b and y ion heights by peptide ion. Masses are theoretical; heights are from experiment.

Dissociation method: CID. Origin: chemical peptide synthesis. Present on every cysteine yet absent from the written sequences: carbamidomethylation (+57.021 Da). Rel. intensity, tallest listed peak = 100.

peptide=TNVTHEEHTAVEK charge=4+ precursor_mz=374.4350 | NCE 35
```
  147.113[2] (y(1))
  216.098[17] (b(2))
  274.158[5] (y(5)++)
  277.140[2] (b(5)++)
  315.166[2] (b(3))
  316.811[1] (b(8)+++)
  350.493[5] (b(9)+++)
  394.191[27] (y(10)+++)
  407.209[1] (y(7)++)
  427.214[100] (y(11)+++)
  446.261[4] (y(4))
  450.209[4] (b(12)+++)
  465.228[81] (y(12)+++)
  471.730[4] (y(8)++)
  474.712[6] (b(8)++)
  540.259[7] (y(9)++)
  547.309[1] (y(5))
  560.755[2] (b(10)++)
  590.783[14] (y(10)++)
  610.289[2] (b(11)++)
```

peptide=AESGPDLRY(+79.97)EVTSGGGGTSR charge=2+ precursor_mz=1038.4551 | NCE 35
```
  345.140[1] (b(4))
  420.220[1] (y(4))
  477.242[1] (y(5))
  534.263[3] (y(6))
  557.220[4] (b(6))
  591.284[7] (y(7))
  625.756[1] (y(12)++)
  649.277[1] (b(11)++)
  670.304[2] (b(7))
  678.317[10] (y(8))
  699.800[2] (b(12)++)
  703.807[2] (y(13)++)
  743.317[3] (b(13)++)
  760.349[100] (y(14)++)
  779.364[14] (y(9))
  817.862[2] (y(15)++)
  826.405[4] (b(8))
  857.359[3] (b(17)++)
  866.389[8] (y(16)++)
  878.433[11] (y(10))
  894.899[22] (y(17)++)
  907.883[1] (b(18)++)
  938.415[74] (y(18)++)
  951.399[2] (b(19)++)
  1002.937[3] (y(19)++)
  1007.475[14] (y(11))
  1069.435[1] (b(9))
  1198.478[7] (b(10))
  1250.505[3] (y(12))
  1297.546[9] (b(11))
  1398.594[2] (b(12))
  1406.606[3] (y(13))
  1519.690[11] (y(14))
  1542.647[2] (b(14))
  1599.669[2] (b(15))
  1656.690[1] (b(16))
  1713.712[1] (b(17))
  1901.791[1] (b(19))
```

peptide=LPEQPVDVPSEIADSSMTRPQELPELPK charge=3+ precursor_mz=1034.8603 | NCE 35
```
  340.187[2] (b(3))
  357.250[2] (y(3))
  468.245[7] (b(4))
  583.345[5] (y(5))
  664.366[2] (b(6))
  696.429[4] (y(6))
  763.406[1] (y(13)++)
  779.393[6] (b(7))
  806.922[9] (y(14)++)
  864.435[4] (y(15)++)
  878.462[4] (b(8))
  899.954[3] (y(16)++)
  953.530[2] (y(8))
  975.515[1] (b(9))
  1021.017[3] (y(18)++)
  1050.583[3] (y(9))
  1064.533[3] (y(19)++)
  1075.525[4] (b(20)++)
  1113.060[50] (y(20)++)
  1162.594[24] (y(21)++)
  1191.589[2] (b(11))
  1204.076[6] (b(22)++)
  1206.684[1] (y(10))
  1220.107[13] (y(22)++)
  1260.618[8] (b(23)++)
  1269.641[5] (y(23)++)
  1307.732[2] (y(11))
  1309.144[2] (b(24)++)
  1318.168[100] (y(24)++)
  1373.666[11] (b(25)++)
  1375.710[1] (b(13))
  1382.197[2] (y(25)++)
  1430.208[4] (b(26)++)
  1438.772[5] (y(12))
  1446.718[6] (y(26)++)
  1490.737[2] (b(14))
  1612.836[2] (y(14))
```